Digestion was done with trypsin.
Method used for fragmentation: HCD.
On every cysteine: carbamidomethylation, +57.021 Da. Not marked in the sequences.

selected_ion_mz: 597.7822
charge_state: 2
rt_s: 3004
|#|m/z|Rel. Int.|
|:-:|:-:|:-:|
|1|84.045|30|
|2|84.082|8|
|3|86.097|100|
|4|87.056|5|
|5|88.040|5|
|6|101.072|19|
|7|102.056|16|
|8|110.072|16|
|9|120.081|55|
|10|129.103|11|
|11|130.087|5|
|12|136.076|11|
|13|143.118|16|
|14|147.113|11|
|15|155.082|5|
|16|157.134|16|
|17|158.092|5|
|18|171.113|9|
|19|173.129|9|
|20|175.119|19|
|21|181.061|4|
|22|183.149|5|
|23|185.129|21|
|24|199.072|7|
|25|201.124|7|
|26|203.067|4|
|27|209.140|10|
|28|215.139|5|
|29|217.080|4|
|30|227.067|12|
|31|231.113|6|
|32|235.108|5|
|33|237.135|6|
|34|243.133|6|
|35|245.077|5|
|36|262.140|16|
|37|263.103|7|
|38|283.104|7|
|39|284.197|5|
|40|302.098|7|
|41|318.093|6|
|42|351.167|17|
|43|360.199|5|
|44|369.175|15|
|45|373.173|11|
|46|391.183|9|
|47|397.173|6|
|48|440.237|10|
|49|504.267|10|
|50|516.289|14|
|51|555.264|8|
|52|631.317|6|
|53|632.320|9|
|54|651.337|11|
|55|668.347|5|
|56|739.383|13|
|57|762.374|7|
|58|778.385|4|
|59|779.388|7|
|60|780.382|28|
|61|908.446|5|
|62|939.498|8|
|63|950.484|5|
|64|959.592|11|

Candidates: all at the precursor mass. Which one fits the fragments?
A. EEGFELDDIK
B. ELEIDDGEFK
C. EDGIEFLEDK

C = EDGIEFLEDK. Counting the matched b and y ions gives 1 for A, 2 for B and 9 for C.

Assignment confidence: near certain, 99%
Peaks accounted for: y1 +K at 147.113; y2 +D at 262.140; y3 +E at 391.183; y4 +L at 504.267; y5 +F at 651.337; y6 +E at 780.382; y8 +GI at 950.484; b2 +ED at 245.077; b3 +G at 302.098; y1-H2O at 129.103; y1-NH3 at 130.087; y3-H2O at 373.173; y6-H2O at 762.374; b2-H2O at 227.067; b4-H2O at 397.173; a1 at 102.056; a2 at 217.080; internal-GI-CO at 143.118; internal-GI at 171.113; internal-IE-CO at 215.139; internal-IE at 243.133; imm(E-H2O) at 84.045; imm(K-NH3) at 84.082; imm(L/I) at 86.097; imm(D) at 88.040; imm(F) at 120.081
Likely also present: IAVATQGPISIAIDAGHR/3 at m/z 597.34, with y1 at 175.119; b2 at 185.129; b3 at 284.197; y4 at 440.237; y5 at 555.264; y6 at 668.347; y7 at 739.383; y9 at 939.498